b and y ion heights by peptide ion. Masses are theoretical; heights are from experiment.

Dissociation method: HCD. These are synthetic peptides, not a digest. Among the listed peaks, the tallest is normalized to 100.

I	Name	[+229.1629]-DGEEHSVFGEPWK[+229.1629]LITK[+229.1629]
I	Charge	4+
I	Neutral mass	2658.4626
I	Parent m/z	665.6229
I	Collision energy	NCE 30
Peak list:
376.276 <6> [y1]
399.185 <43> [b5^2]
442.701 <84> [b6^2]
448.632 <10> [y7^3]
477.323 <20> [y2]
492.235 <36> [b7^2]
530.878 <4> [y5^2]
531.261 <12> [b3]
565.769 <18> [b8^2]
590.407 <7> [y3]
594.280 <12> [b9^2]
623.918 <4> [y6^2]
653.000 <6> [b13^3]
658.801 <39> [b10^2]
660.304 <26> [b4]
667.396 <4> [y13^3]
672.444 <100> [y7^2]
690.695 <6> [b14^3]
703.492 <8> [y4]
710.410 <4> [y14^3]
728.389 <8> [b15^3]
736.966 <13> [y8^2]
765.476 <60> [y9^2]
797.363 <6> [b5]
839.011 <91> [y10^2]
888.545 <26> [y11^2]
932.061 <26> [y12^2]
//

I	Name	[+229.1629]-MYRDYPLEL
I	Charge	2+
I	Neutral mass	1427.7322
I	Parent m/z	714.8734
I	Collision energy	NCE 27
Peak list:
132.102 <2> [y1]
261.145 <3> [y2]
361.211 <3> [b1]
398.205 <18> [b4^2]
471.281 <14> [y4]
479.736 <15> [b5^2]
528.263 <8> [b6^2]
584.805 <23> [b7^2]
634.345 <33> [y5]
649.326 <100> [b8^2]
795.402 <33> [b4]
958.465 <10> [b5]
1068.536 <4> [y8]
1168.602 <5> [b7]
//

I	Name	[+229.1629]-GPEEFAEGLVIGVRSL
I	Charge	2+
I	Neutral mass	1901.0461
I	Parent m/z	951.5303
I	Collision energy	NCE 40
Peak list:
132.102 <4> [y1]
219.134 <6> [y2]
287.192 <89> [b1]
375.235 <16> [y3]
384.244 <5> [b2]
474.303 <7> [y4]
513.287 <53> [b3]
531.325 <31> [y5]
642.330 <89> [b4]
644.409 <17> [y6]
743.477 <18> [y7]
789.398 <58> [b5]
842.467 <13> [b14^2]
856.561 <5> [y8]
860.435 <44> [b6]
885.983 <6> [b15^2]
913.583 <71> [y9]
989.478 <44> [b7]
1042.625 <18> [y10]
1046.499 <100> [b8]
1113.663 <24> [y11]
1159.583 <62> [b9]
1258.652 <29> [b10]
1260.731 <32> [y12]
1371.736 <8> [b11]
1389.774 <25> [y13]
1615.869 <17> [y15]
//

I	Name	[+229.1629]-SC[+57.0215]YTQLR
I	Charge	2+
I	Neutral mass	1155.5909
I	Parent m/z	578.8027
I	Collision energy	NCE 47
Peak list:
175.119 <100> [y1]
288.203 <14> [y2]
317.202 <28> [b1]
416.262 <7> [y3]
477.233 <83> [b2]
517.309 <8> [y4]
640.296 <38> [b3]
680.373 <6> [y5]
741.344 <18> [b4]
840.403 <5> [y6]
869.402 <7> [b5]
//

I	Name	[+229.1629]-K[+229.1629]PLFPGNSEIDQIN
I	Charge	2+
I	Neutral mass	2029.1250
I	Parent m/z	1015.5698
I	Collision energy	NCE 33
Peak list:
133.061 <6> [y1]
246.145 <7> [y2]
374.203 <2> [y3]
489.230 <1> [y4]
587.428 <52> [b1]
606.879 <7> [b7^2]
650.395 <8> [b8^2]
684.481 <1> [b2]
714.916 <61> [b9^2]
731.357 <1> [y6]
771.458 <34> [b10^2]
797.565 <13> [b3]
828.972 <100> [b11^2]
893.001 <91> [b12^2]
944.633 <44> [b4]
949.543 <20> [b13^2]
1086.506 <8> [y10]
1098.708 <2> [b6]
1212.750 <3> [b7]
1233.575 <1> [y11]
1299.782 <2> [b8]
1428.825 <8> [b9]
1443.711 <2> [y13]
1541.909 <3> [b10]
1656.936 <3> [b11]
//

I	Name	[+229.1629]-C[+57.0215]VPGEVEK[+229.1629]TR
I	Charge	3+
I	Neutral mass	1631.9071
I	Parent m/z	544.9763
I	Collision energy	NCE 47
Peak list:
175.119 <50> [y1]
276.167 <5> [y2]
317.216 <11> [y3^2]
381.737 <2> [y4^2]
390.201 <100> [b1]
431.271 <12> [y5^2]
489.269 <63> [b2]
524.303 <3> [y7^2]
572.830 <39> [y8^2]
622.364 <5> [y9^2]
633.424 <6> [y3]
643.344 <20> [b4]
762.467 <4> [y4]
772.386 <18> [b5]
861.536 <5> [y5]
1047.600 <3> [y7]
1144.652 <21> [y8]
1243.721 <2> [y9]
//

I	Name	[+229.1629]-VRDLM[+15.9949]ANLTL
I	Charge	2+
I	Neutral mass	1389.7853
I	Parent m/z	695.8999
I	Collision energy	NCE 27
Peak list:
132.102 <1> [y1]
233.150 <27> [y2]
329.239 <2> [b1]
346.234 <2> [y3]
430.747 <3> [b5^2]
466.265 <4> [b6^2]
485.340 <2> [b2]
523.287 <32> [b7^2]
531.314 <1> [y5]
579.829 <81> [b8^2]
600.367 <26> [b3]
630.353 <100> [b9^2]
713.451 <2> [b4]
791.433 <6> [y7]
860.486 <2> [b5]
931.523 <3> [b6]
1045.566 <5> [b7]
1158.650 <9> [b8]
//

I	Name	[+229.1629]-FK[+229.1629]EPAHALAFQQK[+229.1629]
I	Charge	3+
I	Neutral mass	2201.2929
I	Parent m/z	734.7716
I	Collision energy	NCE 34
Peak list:
367.752 <3> [b2^2]
376.276 <23> [y1]
377.239 <3> [b1]
432.273 <18> [b3^2]
480.800 <5> [b4^2]
504.334 <24> [y2]
516.318 <26> [b5^2]
584.848 <100> [b6^2]
586.343 <7> [y8^2]
620.366 <95> [b7^2]
632.393 <26> [y3]
676.908 <56> [b8^2]
712.427 <50> [b9^2]
734.909 <34> [y11^2]
779.461 <33> [y4]
785.961 <9> [b10^2]
849.990 <7> [b11^2]
850.498 <37> [y5]
863.539 <8> [b3]
913.538 <2> [y12^2]
914.020 <4> [b12^2]
963.582 <18> [y6]
1031.629 <7> [b5]
1034.620 <13> [y7]
1168.688 <2> [b6]
1171.678 <3> [y8]
1239.725 <1> [b7]
1339.768 <2> [y10]
//

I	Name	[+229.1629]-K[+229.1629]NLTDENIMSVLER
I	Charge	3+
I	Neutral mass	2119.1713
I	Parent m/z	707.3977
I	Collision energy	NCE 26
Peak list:
175.119 <38> [y1]
294.218 <5> [b1^2]
304.162 <3> [y2]
351.239 <6> [b2^2]
407.781 <23> [b3^2]
458.305 <19> [b4^2]
515.818 <100> [b5^2]
516.314 <37> [y4]
580.340 <24> [b6^2]
603.346 <11> [y5]
637.361 <41> [b7^2]
693.903 <49> [b8^2]
734.387 <29> [y6]
759.424 <23> [b9^2]
802.940 <17> [b10^2]
852.474 <15> [b11^2]
909.016 <13> [b12^2]
961.514 <10> [y8]
973.537 <35> [b13^2]
1090.556 <31> [y9]
1306.631 <11> [y11]
//

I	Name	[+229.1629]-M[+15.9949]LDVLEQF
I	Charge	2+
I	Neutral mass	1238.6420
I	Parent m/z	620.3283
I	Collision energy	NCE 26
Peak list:
166.086 <18> [y1]
294.145 <20> [y2]
423.187 <3> [y3]
605.317 <28> [b3]
704.385 <100> [b4]
817.469 <93> [b5]
946.512 <76> [b6]
1074.570 <10> [b7]
//

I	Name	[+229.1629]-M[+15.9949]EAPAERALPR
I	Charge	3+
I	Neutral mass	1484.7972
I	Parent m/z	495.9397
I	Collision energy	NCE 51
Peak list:
175.119 <100> [y1]
272.172 <62> [y2]
306.701 <21> [y5^2]
371.222 <4> [y6^2]
377.206 <14> [b1]
385.256 <18> [y3]
455.267 <20> [y8^2]
456.293 <54> [y4]
490.785 <16> [y9^2]
506.248 <19> [b2]
555.307 <8> [y10^2]
577.285 <9> [b3]
741.437 <3> [y6]
812.474 <3> [y7]
909.526 <6> [y8]
//

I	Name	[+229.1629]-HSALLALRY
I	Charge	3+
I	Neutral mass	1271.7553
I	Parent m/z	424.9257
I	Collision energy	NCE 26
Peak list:
182.081 <1> [y1]
184.118 <3> [b1^2]
227.634 <19> [b2^2]
261.655 <1> [y4^2]
263.153 <29> [b3^2]
318.197 <2> [y5^2]
319.695 <18> [b4^2]
338.182 <3> [y2]
367.229 <15> [b1]
374.739 <1> [y6^2]
376.237 <3> [b5^2]
451.266 <24> [y3]
454.261 <14> [b2]
522.303 <100> [y4]
525.298 <76> [b3]
635.388 <88> [y5]
638.382 <51> [b4]
748.472 <32> [y6]
751.466 <3> [b5]
819.509 <4> [y7]
//